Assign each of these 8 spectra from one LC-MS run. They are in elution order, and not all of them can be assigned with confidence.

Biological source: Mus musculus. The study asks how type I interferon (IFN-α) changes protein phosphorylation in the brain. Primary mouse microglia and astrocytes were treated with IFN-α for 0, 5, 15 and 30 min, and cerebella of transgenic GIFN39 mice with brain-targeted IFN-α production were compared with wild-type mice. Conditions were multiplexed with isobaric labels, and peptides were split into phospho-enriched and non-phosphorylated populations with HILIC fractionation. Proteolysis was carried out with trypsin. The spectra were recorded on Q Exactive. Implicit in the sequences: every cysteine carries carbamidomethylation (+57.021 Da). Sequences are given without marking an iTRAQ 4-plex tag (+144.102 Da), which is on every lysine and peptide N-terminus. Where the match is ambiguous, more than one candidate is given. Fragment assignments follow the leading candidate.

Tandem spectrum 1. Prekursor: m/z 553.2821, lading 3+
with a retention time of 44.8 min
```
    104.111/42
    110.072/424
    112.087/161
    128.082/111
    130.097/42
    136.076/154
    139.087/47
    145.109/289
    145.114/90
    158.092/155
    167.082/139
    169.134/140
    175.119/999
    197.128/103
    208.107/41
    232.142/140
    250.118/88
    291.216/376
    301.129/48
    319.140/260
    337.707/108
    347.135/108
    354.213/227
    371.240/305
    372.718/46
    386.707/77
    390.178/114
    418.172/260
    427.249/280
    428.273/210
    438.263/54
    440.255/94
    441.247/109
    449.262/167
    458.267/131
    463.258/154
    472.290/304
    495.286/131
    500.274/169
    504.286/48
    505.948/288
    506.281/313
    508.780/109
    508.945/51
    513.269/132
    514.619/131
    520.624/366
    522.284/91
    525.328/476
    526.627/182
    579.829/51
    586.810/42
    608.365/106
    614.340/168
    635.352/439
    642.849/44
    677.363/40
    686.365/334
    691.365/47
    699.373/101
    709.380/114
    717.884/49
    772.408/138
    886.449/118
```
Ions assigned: 175.119 (y1); 635.352 (y5); 110.072 (immonium H); 520.624 (precursor-H3PO4+++); 371.240 (y3); 472.290 (y4); 145.109 (tag ion); 354.213 (y3-NH3); 614.340 (y9-H3PO4++); 112.087 (immonium R-NH3); 158.092 (y1-NH3); 136.076 (immonium Y); 463.258 (b6-H3PO4++); 232.142 (b1); 772.408 (y6); 886.449 (y7); 337.707 (b4-H3PO4++); 386.707 (y6++); 579.829 (y8++)
Interpretation: STS(+79.97)KNHYTPVR, 0.98
Monoisotopic mass: 1656.8229 Da; Intensity explained: 44%; Taxon: Mus musculus; Stretches of unproven order: T2-S3, P9-V10

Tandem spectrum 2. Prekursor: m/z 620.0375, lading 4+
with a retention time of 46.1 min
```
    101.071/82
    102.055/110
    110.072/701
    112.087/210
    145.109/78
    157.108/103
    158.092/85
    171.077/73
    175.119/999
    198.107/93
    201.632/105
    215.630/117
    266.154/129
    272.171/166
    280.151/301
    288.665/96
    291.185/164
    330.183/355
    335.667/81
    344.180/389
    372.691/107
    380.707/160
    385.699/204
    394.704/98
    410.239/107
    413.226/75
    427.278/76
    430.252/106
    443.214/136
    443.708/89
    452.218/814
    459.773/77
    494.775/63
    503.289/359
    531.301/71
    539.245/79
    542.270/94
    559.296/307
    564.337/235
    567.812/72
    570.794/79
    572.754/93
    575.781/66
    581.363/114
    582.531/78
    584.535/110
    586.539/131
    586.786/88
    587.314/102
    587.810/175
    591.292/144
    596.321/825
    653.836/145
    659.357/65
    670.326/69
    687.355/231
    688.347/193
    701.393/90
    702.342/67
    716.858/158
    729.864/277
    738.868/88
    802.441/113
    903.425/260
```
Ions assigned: 175.119 (y1); 596.321 (y10++); 452.218 (b6++); 110.072 (immonium H); 344.180 (b4++); 503.289 (y8++); 559.296 (b3); 280.151 (b3++); 903.425 (b6); 564.337 (y4-NH3); 687.355 (b4); 112.087 (immonium R-NH3); 385.699 (b5-H2O++); 688.347 (y12-H3PO4++); 587.810 (y10-NH3++); 291.185 (y4++); 653.836 (y11++); 443.214 (b6-H2O++); 215.630 (b2++); 581.363 (y4); 802.441 (y6-NH3); 102.055 (immonium E); 410.239 (y6++); 430.252 (b2); 157.108 (y1-H2O); 587.314 (y10-H2O++); 394.704 (b5++); 542.270 (b3-NH3); 701.393 (y5-NH3); 443.708 (b6-NH3++); 738.868 (y13-H3PO4++); 158.092 (y1-NH3); 101.071 (immonium Q); 335.667 (b4-NH3++); 145.109 (tag ion); 459.773 (y7++); 427.278 (y3-NH3); 413.226 (b2-NH3); 567.812 (y9++); 531.301 (a3); 670.326 (b4-NH3); 659.357 (a4); 494.775 (y8-NH3++)
Interpretation: REEQTDTS(+79.97)DGESVTHHIRR, 0.85; else REEQTDT(+79.97)SDGESVTHHIRR, 0.10
Monoisotopic mass: 2476.1214 Da; Intensity explained: 77%; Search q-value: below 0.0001; Taxon: Mus musculus; Stretches of unproven order: R1-E2, T7-S8, T14-H15, H16-R18

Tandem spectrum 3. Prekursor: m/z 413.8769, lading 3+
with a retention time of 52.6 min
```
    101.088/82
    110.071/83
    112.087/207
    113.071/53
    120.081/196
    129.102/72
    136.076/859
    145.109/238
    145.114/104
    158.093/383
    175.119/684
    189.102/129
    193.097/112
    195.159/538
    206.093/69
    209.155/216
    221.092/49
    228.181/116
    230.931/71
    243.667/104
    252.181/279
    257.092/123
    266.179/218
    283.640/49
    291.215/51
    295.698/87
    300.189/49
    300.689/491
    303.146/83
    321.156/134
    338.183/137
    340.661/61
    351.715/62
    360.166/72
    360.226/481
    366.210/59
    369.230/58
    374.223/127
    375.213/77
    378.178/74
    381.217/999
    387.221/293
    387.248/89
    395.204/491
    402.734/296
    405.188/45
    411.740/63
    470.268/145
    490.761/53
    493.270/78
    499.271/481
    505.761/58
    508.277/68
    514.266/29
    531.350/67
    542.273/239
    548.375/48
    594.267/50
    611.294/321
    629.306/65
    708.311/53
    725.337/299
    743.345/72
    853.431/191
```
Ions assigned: 381.217 (precursor-H3PO4+++); 136.076 (immonium Y); 175.119 (y1); 395.204 (y3); 300.689 (b3-H3PO4++); 158.093 (y1-NH3); 611.294 (y5-H3PO4); 725.337 (y6-H3PO4); 402.734 (b5-H3PO4++); 542.273 (y4); 145.109 (tag ion); 266.179 (b2++); 209.155 (b1++); 112.087 (immonium R-NH3); 120.081 (immonium F); 338.183 (y2); 321.156 (y2-NH3); 374.223 (b4-H3PO4++); 193.097 (GY-CO internal); 378.178 (y3-NH3); 531.350 (b2); 221.092 (GY internal)
Interpretation: KNS(+79.97)FGYR, 0.99
Monoisotopic mass: 1238.6053 Da; Intensity explained: 58%; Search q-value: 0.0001; Taxon: Mus musculus; Stretches of unproven order: none

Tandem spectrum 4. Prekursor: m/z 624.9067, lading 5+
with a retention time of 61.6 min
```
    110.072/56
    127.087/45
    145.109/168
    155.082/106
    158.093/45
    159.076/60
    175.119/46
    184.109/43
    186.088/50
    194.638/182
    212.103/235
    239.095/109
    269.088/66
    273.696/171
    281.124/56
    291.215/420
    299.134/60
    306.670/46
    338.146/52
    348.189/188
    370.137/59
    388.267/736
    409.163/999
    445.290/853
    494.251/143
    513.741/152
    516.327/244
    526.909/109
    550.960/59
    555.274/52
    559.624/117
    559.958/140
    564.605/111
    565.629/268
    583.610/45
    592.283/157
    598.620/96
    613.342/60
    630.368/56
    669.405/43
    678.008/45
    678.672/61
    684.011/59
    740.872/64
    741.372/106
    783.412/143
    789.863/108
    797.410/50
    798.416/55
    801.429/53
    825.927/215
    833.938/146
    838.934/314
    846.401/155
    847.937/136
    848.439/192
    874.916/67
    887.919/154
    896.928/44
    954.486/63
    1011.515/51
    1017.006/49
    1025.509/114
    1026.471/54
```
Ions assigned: 445.290 (y3); 388.267 (y2); 291.215 (y1); 516.327 (y4); 212.103 (PN internal); 848.439 (b14-H3PO4++ 13C); 348.189 (b5-H3PO4++); 194.638 (y2++); 145.109 (tag ion); 846.401 (b13++); 887.919 (b14-H2O++); 513.741 (b8-H3PO4++); 847.937 (b14-H3PO4++); 1025.509 (b18-H3PO4++); 564.605 (b13+++); 526.909 (b12+++); 789.863 (b12++); 741.372 (b12-H3PO4++ 13C); 155.082 (GP internal); 740.872 (b12-H3PO4++); 613.342 (y5-NH3); 159.076 (TG internal); 299.134 (PNS internal); 110.072 (immonium H); 281.124 (PNS-H2O internal); 630.368 (y5); 1026.471 (b8-H3PO4); 801.429 (y7); 186.088 (NA internal); 797.410 (b13-H3PO4++); 306.670 (b4++); 127.087 (GP-CO internal); 158.093 (NA-CO internal); 896.928 (b14++); 184.109 (PN-CO internal)
Interpretation: SRSHT(+79.97)SEDARLNITPNSGATGNNAGPK, 0.75; else SRS(+79.97)HTSEDARLNITPNSGATGNNAGPK, 0.10; else S(+79.97)RSHTSEDARLNITPNSGATGNNAGPK, 0.05; else SRSHTS(+79.97)EDARLNITPNSGATGNNAGPK, 0.05
Taxon: Mus musculus

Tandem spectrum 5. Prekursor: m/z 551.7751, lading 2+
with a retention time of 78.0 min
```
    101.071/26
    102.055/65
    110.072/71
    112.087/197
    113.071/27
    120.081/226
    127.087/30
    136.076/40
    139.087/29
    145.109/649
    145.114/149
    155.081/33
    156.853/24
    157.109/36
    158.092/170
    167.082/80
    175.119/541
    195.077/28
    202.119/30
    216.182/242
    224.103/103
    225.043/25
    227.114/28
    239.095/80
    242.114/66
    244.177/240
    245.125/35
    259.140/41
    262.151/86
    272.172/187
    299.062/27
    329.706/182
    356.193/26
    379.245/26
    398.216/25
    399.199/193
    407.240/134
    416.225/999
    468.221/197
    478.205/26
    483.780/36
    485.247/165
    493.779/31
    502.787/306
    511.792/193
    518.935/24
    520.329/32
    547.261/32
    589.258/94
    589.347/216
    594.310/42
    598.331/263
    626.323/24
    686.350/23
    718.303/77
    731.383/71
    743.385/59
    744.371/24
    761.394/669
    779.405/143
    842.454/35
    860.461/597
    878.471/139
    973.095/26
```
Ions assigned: 416.225 (y4); 761.394 (y7-H3PO4); 145.109 (tag ion); 175.119 (y1); 502.787 (precursor-H3PO4++); 598.331 (y6-H3PO4); 216.182 (a1); 244.177 (b1); 589.347 (b4-H3PO4); 112.087 (immonium R-NH3); 399.199 (y4-NH3); 158.092 (y1-NH3); 485.247 (y5-H3PO4); 407.240 (b2); 224.103 (PGS-H2O internal); 262.151 (y2); 242.114 (PGS internal); 136.076 (immonium Y); 157.109 (y1-H2O); 245.125 (y2-NH3); 155.081 (PG internal); 520.329 (b3); 127.087 (PG-CO internal); 379.245 (a2); 398.216 (y4-H2O)
Interpretation: VYLS(+79.97)PGSR, 0.99
Monoisotopic mass: 1101.5342 Da; Intensity explained: 63%; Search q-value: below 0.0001; Stretches of unproven order: P5-G6

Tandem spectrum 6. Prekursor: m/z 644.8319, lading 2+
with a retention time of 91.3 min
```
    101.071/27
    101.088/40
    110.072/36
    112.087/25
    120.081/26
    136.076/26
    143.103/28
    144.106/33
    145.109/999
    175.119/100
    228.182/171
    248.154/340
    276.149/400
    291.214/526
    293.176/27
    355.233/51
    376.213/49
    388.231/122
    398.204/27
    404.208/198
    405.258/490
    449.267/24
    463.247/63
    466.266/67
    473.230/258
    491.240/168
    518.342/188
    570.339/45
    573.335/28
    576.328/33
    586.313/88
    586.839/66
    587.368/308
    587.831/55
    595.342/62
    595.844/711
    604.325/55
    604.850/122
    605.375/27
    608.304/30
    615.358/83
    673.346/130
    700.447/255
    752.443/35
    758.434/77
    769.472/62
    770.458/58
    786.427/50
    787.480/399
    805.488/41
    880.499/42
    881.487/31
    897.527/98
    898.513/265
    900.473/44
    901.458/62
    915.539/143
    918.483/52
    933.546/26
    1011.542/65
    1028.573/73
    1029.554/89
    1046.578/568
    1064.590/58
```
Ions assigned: 145.109 (tag ion); 595.844 (precursor-H3PO4++); 291.214 (y1); 405.258 (y2); 276.149 (b1); 787.480 (y6-H3PO4); 248.154 (a1); 587.368 (y4-H3PO4); 473.230 (b3-H2O); 700.447 (y5-H3PO4); 404.208 (b2); 518.342 (y3); 491.240 (b3); 915.539 (y7-H3PO4); 673.346 (b5-H3PO4); 388.231 (y2-NH3); 586.313 (b4-H2O); 463.247 (a3); 604.325 (b4); 786.427 (b6-H3PO4); 376.213 (a2); 900.473 (b7-H3PO4); 576.328 (a4); 101.071 (immonium Q)
Interpretation: MQSLS(+79.97)LNK, 0.99
Monoisotopic mass: 1287.6502 Da; Intensity explained: 68%; Taxon: Mus musculus; Stretches of unproven order: none

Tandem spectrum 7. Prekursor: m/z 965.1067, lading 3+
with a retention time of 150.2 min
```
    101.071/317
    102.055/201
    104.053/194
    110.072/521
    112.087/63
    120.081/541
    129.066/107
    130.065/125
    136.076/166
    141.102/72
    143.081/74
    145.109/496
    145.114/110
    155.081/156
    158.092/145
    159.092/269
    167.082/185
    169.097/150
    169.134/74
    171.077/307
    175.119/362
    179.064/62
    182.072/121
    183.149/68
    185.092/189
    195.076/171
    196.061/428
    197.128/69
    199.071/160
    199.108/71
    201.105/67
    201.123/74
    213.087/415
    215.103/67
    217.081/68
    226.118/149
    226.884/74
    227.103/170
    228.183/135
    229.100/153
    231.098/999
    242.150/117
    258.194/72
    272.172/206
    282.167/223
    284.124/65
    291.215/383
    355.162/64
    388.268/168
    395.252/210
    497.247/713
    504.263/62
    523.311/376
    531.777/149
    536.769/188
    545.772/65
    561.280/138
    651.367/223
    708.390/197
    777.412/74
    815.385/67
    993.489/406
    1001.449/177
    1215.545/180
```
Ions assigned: 231.098 (y2); 497.247 (b8-H3PO4++); 110.072 (immonium H); 145.109 (tag ion); 213.087 (y2-H2O); 993.489 (b8-H3PO4); 523.311 (b3); 101.071 (immonium Q); 282.167 (b1); 651.367 (b4); 395.252 (b2); 102.055 (immonium E); 708.390 (b5); 104.053 (immonium M); 1001.449 (b16-NH3++); 777.412 (b6-H2O); 545.772 (b9-H3PO4++); 112.087 (immonium R-NH3)
Interpretation: HLQQGSES(+79.97)PMMIGELRSDLDDVDP, 0.55; else HLQQGS(+79.97)ESPMMIGELRSDLDDVDP, 0.35
Taxon: Mus musculus

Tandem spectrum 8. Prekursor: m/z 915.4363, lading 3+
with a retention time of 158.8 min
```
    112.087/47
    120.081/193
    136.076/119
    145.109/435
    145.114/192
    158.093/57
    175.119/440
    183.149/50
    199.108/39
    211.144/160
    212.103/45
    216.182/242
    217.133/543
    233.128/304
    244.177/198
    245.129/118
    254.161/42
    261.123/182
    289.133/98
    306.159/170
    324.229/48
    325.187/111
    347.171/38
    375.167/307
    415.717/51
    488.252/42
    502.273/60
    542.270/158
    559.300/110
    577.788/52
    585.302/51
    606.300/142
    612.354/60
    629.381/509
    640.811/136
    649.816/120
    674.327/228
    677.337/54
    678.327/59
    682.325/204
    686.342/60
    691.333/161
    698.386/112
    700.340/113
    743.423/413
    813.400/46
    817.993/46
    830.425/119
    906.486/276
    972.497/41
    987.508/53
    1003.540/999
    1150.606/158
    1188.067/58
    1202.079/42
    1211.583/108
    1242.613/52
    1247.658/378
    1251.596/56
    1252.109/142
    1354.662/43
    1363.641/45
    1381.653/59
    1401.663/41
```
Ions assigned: 1003.540 (y8); 217.133 (PF-CO internal); 629.381 (y5); 175.119 (y1); 145.109 (tag ion); 743.423 (y6); 1247.658 (y10); 375.167 (PYN internal); 233.128 (PY-CO internal); 906.486 (y7); 216.182 (a1); 674.327 (b4); 244.177 (b1); 120.081 (immonium F); 261.123 (PY internal); 306.159 (y2); 211.144 (PL internal); 542.270 (b8-H3PO4++); 1150.606 (y9); 606.300 (b10-H3PO4++); 649.816 (b11-H3PO4++); 136.076 (immonium Y); 830.425 (b5); 245.129 (PF internal); 700.340 (b12-H3PO4++); 698.386 (PYNPLI internal); 325.187 (NPL internal); 559.300 (b3); 1211.583 (b10-H3PO4); 289.133 (y2-NH3); 502.273 (y8++); 612.354 (y5-NH3); 158.093 (y1-NH3); 577.788 (b9-H3PO4++); 415.717 (b5++); 585.302 (PYNPL internal); 183.149 (PL-CO internal); 324.229 (PLI internal); 112.087 (immonium R-NH3); 813.400 (b5-NH3); 212.103 (NP internal); 254.161 (RP internal); 1202.079 (y21-H3PO4++); 488.252 (YNPL internal); 199.108 (TP internal)
Interpretation: VWEDRPSS(+79.97)AGSTPFPYNPLIMR, 0.60; else VWEDRPS(+79.97)SAGSTPFPYNPLIMR, 0.40
Taxon: Mus musculus